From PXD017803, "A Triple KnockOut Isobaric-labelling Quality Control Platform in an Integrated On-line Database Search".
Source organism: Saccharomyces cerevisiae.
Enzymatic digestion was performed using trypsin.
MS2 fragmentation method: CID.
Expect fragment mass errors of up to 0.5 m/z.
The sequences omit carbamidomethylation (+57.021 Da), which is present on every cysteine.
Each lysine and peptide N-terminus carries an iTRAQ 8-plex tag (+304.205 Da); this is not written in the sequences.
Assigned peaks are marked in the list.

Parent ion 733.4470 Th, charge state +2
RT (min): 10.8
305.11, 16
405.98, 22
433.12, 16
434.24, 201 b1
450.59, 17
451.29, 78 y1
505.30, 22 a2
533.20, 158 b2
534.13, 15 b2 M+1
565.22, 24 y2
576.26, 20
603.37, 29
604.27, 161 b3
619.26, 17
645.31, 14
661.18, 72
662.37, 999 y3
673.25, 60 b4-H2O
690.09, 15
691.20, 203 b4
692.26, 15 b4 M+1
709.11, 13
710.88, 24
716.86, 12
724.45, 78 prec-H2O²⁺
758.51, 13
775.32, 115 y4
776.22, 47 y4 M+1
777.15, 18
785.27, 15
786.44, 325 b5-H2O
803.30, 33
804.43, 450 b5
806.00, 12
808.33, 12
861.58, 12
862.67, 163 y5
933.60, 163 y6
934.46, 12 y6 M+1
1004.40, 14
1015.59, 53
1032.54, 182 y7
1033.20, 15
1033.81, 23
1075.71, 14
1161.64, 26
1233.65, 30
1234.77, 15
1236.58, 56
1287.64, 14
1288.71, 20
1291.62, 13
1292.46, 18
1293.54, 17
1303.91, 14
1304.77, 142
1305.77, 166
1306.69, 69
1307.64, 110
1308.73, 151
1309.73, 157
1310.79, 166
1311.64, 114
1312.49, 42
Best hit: EVASLPNK [firm]
Modifications: only the fixed ones; Elemental formula: C51[13C]14H112N16[15N]2O19; Calculated mass: 1464.8762 Da; Explained intensity: 65%; Bonds covered: 7 of 7; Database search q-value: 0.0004; From protein: Fatty acid synthase subunit alpha (FAS2, P19097); Location: 612-619